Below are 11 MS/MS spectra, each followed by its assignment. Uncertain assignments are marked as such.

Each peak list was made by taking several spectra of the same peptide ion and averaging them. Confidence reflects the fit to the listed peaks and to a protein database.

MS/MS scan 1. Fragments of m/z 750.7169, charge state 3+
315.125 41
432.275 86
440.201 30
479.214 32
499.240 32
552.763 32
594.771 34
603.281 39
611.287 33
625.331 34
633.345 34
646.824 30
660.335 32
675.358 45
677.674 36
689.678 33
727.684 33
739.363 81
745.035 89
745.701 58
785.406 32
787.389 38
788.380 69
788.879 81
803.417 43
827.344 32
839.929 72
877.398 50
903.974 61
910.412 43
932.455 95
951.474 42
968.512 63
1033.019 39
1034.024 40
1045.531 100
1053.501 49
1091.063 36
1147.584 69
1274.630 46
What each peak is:
  315.125 b3
  432.275 y4
  552.763 b10++
  594.771 b11-NH3++
  603.281 b11++
  675.358 y7
  745.035 p-NH3+++
  785.406 y8-H2O
  788.380 b14++
  788.879 b14++ isotope
  803.417 y8
  839.929 y16++
  877.398 b8
  903.974 y17++
  932.455 y9
  968.512 y18++
  1033.019 y19++
  1045.531 y10
  1274.630 y12
Proposed peptide: ANEEKPAHVQTLEQGGESVVK
ID confidence: 0.99
Matched intensity: 57%
Residues whose order the peaks leave open: A1-N2, P6-H8, G15-E17, S18-K21

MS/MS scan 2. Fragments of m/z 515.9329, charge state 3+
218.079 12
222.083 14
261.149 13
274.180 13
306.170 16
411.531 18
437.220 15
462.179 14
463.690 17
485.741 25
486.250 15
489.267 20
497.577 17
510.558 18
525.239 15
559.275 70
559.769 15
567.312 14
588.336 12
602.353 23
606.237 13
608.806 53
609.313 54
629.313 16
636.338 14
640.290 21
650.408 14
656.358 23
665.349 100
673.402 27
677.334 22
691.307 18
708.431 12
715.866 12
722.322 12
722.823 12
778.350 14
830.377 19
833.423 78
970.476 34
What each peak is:
  274.180 y2
  485.741 y8++
  486.250 y8++ isotope
  489.267 y4
  559.275 y9++
  559.769 y9++ isotope
  602.353 y5
  608.806 y10++
  609.313 y10++ isotope
  656.358 y6-NH3
  665.349 y11++
  677.334 b12-H2O++
  715.866 y12++
  833.423 y7
  970.476 y8
Proposed peptide: DTLVFHC(cam)ALSQVR
ID confidence: 0.99
Matched intensity: 59%
Residues whose order the peaks leave open: C7-A8, S10-Q11, V12-R13

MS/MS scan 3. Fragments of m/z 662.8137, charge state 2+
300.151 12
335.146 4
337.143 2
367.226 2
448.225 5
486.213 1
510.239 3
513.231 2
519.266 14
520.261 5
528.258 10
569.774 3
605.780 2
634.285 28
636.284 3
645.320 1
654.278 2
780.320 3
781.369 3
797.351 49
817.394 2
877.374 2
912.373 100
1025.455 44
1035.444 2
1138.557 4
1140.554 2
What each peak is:
  300.151 b3
  335.146 y2
  448.225 y3
  510.239 b5-H2O
  513.231 y8++
  519.266 y4
  520.261 y4 isotope
  528.258 b5
  569.774 y9++
  634.285 y5
  654.278 p-NH3++
  780.320 y6-NH3
  797.351 y6
  877.374 b8
  912.373 y7
  1025.455 y8
  1138.557 y9
Proposed peptide: ADLLDYDAIC(cam)R
ID confidence: 0.99
Matched intensity: 93%
Residues whose order the peaks leave open: A1-D2, C10-R11

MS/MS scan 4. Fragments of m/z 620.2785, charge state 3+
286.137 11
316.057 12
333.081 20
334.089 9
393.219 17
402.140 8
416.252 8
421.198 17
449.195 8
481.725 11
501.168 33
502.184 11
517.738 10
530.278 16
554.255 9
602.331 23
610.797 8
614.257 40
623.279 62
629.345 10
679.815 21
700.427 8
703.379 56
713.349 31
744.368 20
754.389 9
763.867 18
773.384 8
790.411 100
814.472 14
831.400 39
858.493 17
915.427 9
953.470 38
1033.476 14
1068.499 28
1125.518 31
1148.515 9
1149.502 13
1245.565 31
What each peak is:
  333.081 b3
  334.089 b3 isotope
  393.219 y3
  481.725 y8++
  501.168 b5
  502.184 PDAMS internal
  530.278 y4
  614.257 b6
  623.279 y11++
  629.345 y5
  679.815 y12++
  744.368 y6
  763.867 y14++
  831.400 y7
  1033.476 y9
  1148.515 y10
  1149.502 y10 isotope
  1245.565 y11
Proposed peptide: C(cam)GDPAIPDAMSDVHAFR
ID confidence: 0.99
Matched intensity: 46%
Residues whose order the peaks leave open: C1-D3, P4-A5, A15-R17

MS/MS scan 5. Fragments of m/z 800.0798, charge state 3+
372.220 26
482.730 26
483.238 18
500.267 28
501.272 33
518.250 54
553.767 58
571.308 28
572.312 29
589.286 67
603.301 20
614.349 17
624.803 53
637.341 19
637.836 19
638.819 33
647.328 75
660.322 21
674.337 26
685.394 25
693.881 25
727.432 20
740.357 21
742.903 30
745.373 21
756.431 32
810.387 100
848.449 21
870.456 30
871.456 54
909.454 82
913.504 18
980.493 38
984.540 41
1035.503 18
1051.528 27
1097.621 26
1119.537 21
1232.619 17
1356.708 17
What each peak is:
  647.328 y7
  745.373 y16++
  810.387 y8
  909.454 b9
  980.493 y10
  1051.528 y11
Proposed peptide: AVPPEQSSLPQAAAAAVYGTAGDVK
ID confidence: 0.60
Also possible: something unlisted, 0.40

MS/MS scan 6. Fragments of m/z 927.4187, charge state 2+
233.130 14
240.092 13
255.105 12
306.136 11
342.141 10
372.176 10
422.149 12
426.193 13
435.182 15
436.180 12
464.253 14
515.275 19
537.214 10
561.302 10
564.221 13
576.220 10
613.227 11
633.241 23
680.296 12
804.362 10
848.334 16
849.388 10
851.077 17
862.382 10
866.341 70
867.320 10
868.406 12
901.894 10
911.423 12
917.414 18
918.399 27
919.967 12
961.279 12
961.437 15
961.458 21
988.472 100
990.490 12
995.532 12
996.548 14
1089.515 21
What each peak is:
  306.136 b3
  422.149 YEE internal
  435.182 b4
  464.253 y4
  561.302 y5
  564.221 b5
  633.241 b6-H2O
  848.334 b9-H2O
  866.341 b9
  918.399 p-H2O++
  988.472 y9
  1089.515 y10
Proposed peptide: AAYEESGGTPESNPFAAR
ID confidence: 0.90
Matched intensity: 49%
Residues whose order the peaks leave open: A1-Y3, S6-G8, P10-N13, F15-R18

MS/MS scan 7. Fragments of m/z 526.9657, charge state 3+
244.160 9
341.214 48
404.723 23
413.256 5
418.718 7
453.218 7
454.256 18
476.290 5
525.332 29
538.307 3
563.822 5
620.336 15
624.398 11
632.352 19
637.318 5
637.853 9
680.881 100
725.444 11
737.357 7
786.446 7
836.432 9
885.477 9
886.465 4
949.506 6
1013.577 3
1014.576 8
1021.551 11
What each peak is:
  244.160 y2
  341.214 y3
  418.718 b7-H2O++
  453.218 b4
  454.256 y12+++
  476.290 PHIK internal
  525.332 y5
  563.822 y10++
  624.398 y6
  632.352 y11++
  680.881 y12++
  725.444 y7
  737.357 PHIKC(cam)T internal
  885.477 y8
  1013.577 y9
Proposed peptide: AFPHIKC(cam)TVLAPPK
ID confidence: 0.99
Matched intensity: 73%
Residues whose order the peaks leave open: A1-F2, L10-A11, P13-K14

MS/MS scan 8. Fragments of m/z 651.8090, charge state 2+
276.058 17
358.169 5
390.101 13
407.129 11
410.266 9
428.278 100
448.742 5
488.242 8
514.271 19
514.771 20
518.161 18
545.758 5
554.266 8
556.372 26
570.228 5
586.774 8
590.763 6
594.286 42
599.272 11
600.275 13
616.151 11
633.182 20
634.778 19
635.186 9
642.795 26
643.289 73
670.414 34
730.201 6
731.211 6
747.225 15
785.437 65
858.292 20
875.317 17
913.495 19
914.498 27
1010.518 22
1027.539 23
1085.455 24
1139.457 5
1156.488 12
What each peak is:
  276.058 b2
  358.169 DNK internal
  390.101 b3
  410.266 y4-H2O
  428.278 y4
  448.742 y8-NH3++
  514.271 y9++
  514.771 y9++ isotope
  518.161 b4
  556.372 y5
  570.228 b10-NH3++
  594.286 y10++
  616.151 b5-NH3
  633.182 b5
  642.795 p-H2O++
  643.289 p-NH3++
  670.414 y6
  730.201 b6-NH3
  747.225 b6
  785.437 y7
  858.292 b7-NH3
  875.317 b7
  913.495 y8
  1010.518 y9-NH3
  1027.539 y9
  1085.455 b9
  1139.457 b10-NH3
  1156.488 b10
Proposed peptide: DC(cam)NQDNKPLAK
ID confidence: 0.99
Matched intensity: 84%
Residues whose order the peaks leave open: P8-L9

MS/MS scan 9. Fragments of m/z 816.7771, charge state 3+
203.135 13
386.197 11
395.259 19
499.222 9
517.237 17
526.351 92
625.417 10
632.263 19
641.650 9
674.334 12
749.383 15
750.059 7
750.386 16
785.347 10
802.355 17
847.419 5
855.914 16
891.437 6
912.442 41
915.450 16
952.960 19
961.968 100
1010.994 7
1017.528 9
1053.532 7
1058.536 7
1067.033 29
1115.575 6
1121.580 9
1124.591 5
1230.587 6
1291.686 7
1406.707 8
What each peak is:
  203.135 y2
  386.197 b5
  395.259 PLLA internal
  499.222 b6-H2O
  517.237 b6
  526.351 y5
  625.417 y6
  632.263 b7
  802.355 b9
  912.442 b19++
  915.450 b10
  952.960 b20-H2O++
  961.968 b20++
  1058.536 b22-NH3++
  1067.033 b22++
  1230.587 b13
Proposed peptide: AAAATMDGIIDTVSAGHQIVPLLAL
ID confidence: 0.90
Matched intensity: 74%
Residues whose order the peaks leave open: A1-T5, G8-I9, D11-V13, S14-I19, P21-L22, A24-L25

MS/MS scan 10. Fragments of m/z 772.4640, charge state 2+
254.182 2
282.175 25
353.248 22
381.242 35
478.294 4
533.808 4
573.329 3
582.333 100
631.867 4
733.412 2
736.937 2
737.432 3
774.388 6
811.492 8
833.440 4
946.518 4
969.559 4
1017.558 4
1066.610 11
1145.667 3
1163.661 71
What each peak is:
  254.182 a3
  282.175 b3
  353.248 a4
  381.242 b4
  478.294 b5
  533.808 y11++
  573.329 y12-H2O++
  582.333 y12++
  631.867 y13++
  733.412 b8
  736.937 y15++
  737.432 y15++ isotope
  811.492 y8
  969.559 y10
  1066.610 y11
  1163.661 y12
Proposed peptide: APLVPPGTPVVNALAK
ID confidence: 0.90
Matched intensity: 94%
Residues whose order the peaks leave open: P2-L3, G7-T8, P9-K16

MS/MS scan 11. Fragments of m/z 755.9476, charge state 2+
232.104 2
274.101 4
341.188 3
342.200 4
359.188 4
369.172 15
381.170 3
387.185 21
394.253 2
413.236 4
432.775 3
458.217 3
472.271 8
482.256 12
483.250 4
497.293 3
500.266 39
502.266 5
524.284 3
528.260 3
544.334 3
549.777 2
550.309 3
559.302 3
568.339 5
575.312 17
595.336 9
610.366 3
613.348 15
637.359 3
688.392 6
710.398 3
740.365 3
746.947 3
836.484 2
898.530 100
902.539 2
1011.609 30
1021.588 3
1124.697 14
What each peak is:
  274.101 b3
  359.188 a4
  369.172 b4-H2O
  387.185 b4
  472.271 a5
  482.256 b5-H2O
  500.266 b5
  575.312 y5
  595.336 b6-H2O
  613.348 b6
  688.392 y6
  710.398 b7
  898.530 y8
  1011.609 y9
  1124.697 y10
Proposed peptide: DASILIPLLPSFPK
ID confidence: 0.99
Matched intensity: 80%
Residues whose order the peaks leave open: D1-S3, P10-K14

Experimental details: The sample was sourced from Zea mays. Fragmented using CID.